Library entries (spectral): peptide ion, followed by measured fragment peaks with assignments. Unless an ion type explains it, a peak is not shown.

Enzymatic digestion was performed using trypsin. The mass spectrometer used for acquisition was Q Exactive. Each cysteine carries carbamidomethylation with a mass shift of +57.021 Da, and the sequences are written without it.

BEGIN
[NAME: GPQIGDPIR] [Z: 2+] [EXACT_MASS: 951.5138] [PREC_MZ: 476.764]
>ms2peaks
155.08 (145) [b2]
158.09 (22) [y1-NH3]
175.12 (159) [y1]
183.15 (20) [internal PI-CO]
211.14 (28) [internal PI]
226.12 (51) [internal PQ]
283.14 (184) [b3]
368.23 (132) [y3-NH3]
385.26 (999) [y3]
557.30 (341) [y5]
670.39 (343) [y6]
781.42 (89) [y7-NH3]
798.44 (159) [y7]
END
Reliability: 99%

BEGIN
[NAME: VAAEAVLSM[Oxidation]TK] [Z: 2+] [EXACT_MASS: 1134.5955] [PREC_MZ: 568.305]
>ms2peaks
171.11 (999) [b2]
173.09 (142) [internal AE-CO]
201.09 (367) [internal AE]
272.12 (336) [internal AAE]
395.20 (232) [y3]
482.23 (596) [y4]
595.31 (767) [y5]
694.38 (339) [y6]
701.41 (326) [y7-CH4SO]
765.42 (629) [y7]
894.46 (243) [y8]
965.50 (265) [y9]
END
Reliability: 99%

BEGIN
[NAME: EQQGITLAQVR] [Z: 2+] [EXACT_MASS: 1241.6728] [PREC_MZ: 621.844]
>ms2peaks
158.09 (29) [y1-NH3]
175.12 (200) [y1]
186.09 (43) [internal QG]
187.14 (27) [internal IT-CO]
215.14 (45) [internal IT]
240.10 (378) [b2-H2O]
241.08 (36) [b2-NH3]
257.12 (37) [internal QQ]
258.11 (131) [b2]
274.19 (67) [y2]
368.16 (313) [b3-H2O]
402.25 (148) [y3]
425.18 (436) [b4-H2O]
473.28 (349) [y4]
586.36 (215) [y5]
687.41 (999) [y6]
800.50 (166) [y7]
857.52 (620) [y8]
968.55 (141) [y9-NH3]
985.58 (349) [y9]
END
Reliability: 99%